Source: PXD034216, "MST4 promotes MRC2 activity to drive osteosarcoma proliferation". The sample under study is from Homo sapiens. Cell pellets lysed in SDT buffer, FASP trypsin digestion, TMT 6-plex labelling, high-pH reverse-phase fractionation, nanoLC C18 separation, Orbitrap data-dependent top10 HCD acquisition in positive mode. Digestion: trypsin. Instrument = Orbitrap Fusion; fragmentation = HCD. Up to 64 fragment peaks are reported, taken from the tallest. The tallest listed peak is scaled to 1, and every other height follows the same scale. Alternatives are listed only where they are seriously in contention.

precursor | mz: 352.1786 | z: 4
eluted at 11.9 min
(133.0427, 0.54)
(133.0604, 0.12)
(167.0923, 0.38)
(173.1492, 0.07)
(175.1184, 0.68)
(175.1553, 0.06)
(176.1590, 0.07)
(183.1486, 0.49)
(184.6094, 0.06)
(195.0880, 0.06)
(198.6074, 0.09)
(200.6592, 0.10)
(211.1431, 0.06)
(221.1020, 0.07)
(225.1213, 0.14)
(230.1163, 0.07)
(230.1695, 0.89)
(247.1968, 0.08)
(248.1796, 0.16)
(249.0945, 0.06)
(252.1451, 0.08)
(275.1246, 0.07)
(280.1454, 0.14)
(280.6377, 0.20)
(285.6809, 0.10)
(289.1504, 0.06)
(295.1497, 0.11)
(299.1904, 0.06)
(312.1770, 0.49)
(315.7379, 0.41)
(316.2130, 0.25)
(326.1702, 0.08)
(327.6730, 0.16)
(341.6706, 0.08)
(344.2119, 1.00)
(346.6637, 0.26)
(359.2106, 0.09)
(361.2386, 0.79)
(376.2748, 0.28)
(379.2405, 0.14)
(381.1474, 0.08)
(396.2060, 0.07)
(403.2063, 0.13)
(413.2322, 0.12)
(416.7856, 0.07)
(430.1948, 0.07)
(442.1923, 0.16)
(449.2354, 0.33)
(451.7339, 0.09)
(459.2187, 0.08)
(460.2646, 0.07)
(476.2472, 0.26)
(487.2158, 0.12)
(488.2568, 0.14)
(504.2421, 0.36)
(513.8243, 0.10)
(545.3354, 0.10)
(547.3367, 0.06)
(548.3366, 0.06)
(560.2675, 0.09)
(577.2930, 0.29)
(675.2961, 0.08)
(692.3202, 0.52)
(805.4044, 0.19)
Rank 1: [TMT6plex]-NC[Carbamidomethyl]PIDQHHR
ID confidence: very strong
Chemical formula: C55[13C]4H93N20[15N]O17S | Calculated mass: 1404.6884 Da | Error: -2.2 ppm | Cleavages seen: 8 of 8 | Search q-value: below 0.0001 | Neutral mass: 1404.685 Da | Order taken from the database: none
Fragment matches:
133.04: imm C(cam)
175.12: y1
183.15: internal-PI-CO
211.14: internal-PI
225.12: y3 2+
230.17: cleaved tag
275.12: internal-HH
280.64: y4-NH3 2+
289.15: y4 2+
295.15: y2-NH3
312.18: y2
326.17: internal-PID
344.21: b1
346.66: y5 2+
381.15: internal-DQH
403.21: y6 2+
449.24: y3
451.73: y7 2+
476.25: a2
487.22: b2-NH3
504.24: b2
560.27: y4-NH3
577.29: y4
675.30: y5-NH3
692.32: y5
805.40: y6